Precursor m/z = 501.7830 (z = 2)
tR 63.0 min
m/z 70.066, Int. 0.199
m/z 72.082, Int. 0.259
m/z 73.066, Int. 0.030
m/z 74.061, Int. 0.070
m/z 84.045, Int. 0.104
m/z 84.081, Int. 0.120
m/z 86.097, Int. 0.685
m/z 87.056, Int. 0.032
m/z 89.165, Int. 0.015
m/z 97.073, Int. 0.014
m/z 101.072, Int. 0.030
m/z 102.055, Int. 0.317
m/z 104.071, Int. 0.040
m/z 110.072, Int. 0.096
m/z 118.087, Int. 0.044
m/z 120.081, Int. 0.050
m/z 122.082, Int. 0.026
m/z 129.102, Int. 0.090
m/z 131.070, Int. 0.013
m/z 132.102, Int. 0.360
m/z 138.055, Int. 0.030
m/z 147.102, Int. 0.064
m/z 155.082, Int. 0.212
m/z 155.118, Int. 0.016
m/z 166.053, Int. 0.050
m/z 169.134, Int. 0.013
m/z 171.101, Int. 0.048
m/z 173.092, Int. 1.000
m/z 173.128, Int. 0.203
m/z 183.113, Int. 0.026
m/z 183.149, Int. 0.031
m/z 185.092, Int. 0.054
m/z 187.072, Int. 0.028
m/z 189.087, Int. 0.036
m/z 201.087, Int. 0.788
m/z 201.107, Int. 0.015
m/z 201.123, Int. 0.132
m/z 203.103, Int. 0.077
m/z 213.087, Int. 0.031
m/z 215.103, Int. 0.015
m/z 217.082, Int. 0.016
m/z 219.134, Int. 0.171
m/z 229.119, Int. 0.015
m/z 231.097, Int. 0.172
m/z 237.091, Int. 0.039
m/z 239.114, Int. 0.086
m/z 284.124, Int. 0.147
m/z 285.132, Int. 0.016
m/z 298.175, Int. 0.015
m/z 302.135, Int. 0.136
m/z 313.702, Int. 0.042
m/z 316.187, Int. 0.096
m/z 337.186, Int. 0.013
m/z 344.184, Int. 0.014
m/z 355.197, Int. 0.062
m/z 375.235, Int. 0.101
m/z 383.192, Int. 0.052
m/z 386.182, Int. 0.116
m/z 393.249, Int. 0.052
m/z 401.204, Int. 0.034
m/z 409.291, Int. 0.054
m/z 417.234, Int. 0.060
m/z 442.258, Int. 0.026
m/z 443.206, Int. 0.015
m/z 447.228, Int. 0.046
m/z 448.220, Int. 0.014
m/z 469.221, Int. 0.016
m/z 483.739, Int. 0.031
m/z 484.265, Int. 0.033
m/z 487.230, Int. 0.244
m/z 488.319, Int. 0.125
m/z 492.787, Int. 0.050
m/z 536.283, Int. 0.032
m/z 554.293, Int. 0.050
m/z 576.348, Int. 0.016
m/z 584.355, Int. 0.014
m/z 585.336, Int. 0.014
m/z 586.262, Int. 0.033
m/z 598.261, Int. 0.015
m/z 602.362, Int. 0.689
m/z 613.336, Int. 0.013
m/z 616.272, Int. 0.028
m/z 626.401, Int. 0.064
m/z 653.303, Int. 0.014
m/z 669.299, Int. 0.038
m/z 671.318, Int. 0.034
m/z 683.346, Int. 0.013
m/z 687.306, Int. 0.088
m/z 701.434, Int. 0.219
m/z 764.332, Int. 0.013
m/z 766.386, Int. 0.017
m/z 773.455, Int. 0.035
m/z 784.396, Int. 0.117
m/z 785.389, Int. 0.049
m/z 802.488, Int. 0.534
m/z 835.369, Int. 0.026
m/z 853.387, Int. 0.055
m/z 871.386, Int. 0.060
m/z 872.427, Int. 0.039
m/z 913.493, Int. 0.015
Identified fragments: 132.102: y1 +L; 219.134: y2 +S; 375.235: y3 +R; 488.319: y4 +L; 602.362: y5 +N; 701.434: y6 +V; 201.087: b2 +AE; 302.135: b3 +T; 401.204: b4 +V; 201.123: y2-H2O; 584.355: y5-H2O; 585.336: y5-NH3; 284.124: b3-H2O; 383.192: b4-H2O; 173.092: a2; 203.103: int(ET-CO); 213.087: int(ET-H2O); 231.097: int(ET); 72.082: imm. V; 74.061: imm. T; 84.045: imm. E-H2O; 86.097: imm. L/I; 87.056: imm. N; 102.055: imm. E
Leading candidate: AETVNLRSL [very high, 99%]
Modifications: none; Elemental formula: C42H75N13O15; Calculated monoisotopic mass: 1001.5506 Da; Precursor mass error: +0.9 ppm; Bonds covered: 7 of 8; Protein: Beta/gamma crystallin domain-containing protein 1 (CRYBG1, Q9Y4K1); Position in protein: 1929-1937
Further peaks fit a co-eluting peptide: AETFHTPSL (2+), giving 316.187: y3; 417.234: y4; 554.293: y5; 586.262: b5; 687.306: b6

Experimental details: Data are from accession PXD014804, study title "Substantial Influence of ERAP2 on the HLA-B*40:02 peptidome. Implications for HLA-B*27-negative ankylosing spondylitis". This one is from Homo sapiens. Sample conditions: strain: HMy2.C1R transfected with HLA-B*40:02; material: B lymphoblastoid cells; extract: HLA class I-bound peptides (W6/32 immunoaffinity, acid elution). These are peptides measured without any protease digest. Instrument: Q Exactive; fragmentation: HCD.